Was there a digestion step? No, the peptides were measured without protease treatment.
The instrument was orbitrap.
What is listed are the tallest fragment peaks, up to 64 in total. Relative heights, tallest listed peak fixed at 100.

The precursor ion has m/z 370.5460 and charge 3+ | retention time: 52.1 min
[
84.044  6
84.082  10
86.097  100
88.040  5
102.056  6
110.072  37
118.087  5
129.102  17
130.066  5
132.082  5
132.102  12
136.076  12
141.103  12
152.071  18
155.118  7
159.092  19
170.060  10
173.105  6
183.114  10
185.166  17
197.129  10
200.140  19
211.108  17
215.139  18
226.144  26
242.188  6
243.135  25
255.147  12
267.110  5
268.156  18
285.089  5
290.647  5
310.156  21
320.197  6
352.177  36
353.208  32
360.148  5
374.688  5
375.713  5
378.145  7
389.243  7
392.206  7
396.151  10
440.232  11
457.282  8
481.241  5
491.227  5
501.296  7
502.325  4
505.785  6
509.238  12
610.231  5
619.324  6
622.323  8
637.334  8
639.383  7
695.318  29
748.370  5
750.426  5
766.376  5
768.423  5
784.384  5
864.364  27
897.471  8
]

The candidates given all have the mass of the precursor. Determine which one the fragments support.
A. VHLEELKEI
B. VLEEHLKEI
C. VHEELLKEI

Answer: B
Ion types: b and y; matched: 4 for A, 8 for B and 4 for C.

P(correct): 99%
Matched peaks: [(84.044, "immonium E-H2O"), (84.082, "immonium K-NH3"), (86.097, "immonium L/I"), (102.056, "immonium E"), (110.072, "immonium H"), (132.102, "y1+"), (185.166, "a2+"), (243.135, "y2-H2O+"), (320.197, "y5++"), (375.713, "y6-H2O++"), (378.145, "int. EEH-H2O"), (389.243, "y3+"), (396.151, "int. EEH"), (440.232, "y7-H2O++"), (502.325, "y4+"), (505.785, "y8++"), (509.238, "int. LEEH"), (639.383, "y5+"), (750.426, "y6-H2O+"), (768.423, "y6+"), (897.471, "y7+")]